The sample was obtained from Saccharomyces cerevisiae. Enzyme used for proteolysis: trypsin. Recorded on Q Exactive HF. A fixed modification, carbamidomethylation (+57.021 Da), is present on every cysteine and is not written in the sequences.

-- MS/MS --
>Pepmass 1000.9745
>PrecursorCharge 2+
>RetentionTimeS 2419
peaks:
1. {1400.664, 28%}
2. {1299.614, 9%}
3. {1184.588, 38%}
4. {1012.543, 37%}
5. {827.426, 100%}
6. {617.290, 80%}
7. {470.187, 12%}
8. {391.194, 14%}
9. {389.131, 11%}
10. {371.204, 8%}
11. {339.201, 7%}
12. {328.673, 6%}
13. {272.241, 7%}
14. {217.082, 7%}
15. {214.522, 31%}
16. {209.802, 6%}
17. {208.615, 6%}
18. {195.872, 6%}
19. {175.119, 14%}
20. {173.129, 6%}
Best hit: LSEDGVTDGDGKPIPESER, probability 0.90
Modifications: none; Chemical formula: C82H133N23O35; Calculated monoisotopic mass: 1999.9334 Da; Matched intensity: 79%; Bonds covered: 8 of 18; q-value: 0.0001; Protein: Chromatin structure-remodeling complex protein RSC3 (RSC3, Q06639); Location: 235-253; Residues the ladder does not order: L1-V6, G9-D10, G11-K12, P13-I14, P15-E16, S17-E18
Annotation:
175.119	y1+
391.194	y3+
617.290	y5+
827.426	y7+
1012.543	y9+
1184.588	y11+
1299.614	y12+
1400.664	y13+
173.129	a2+
217.082	internal SE
389.131	internal SEDG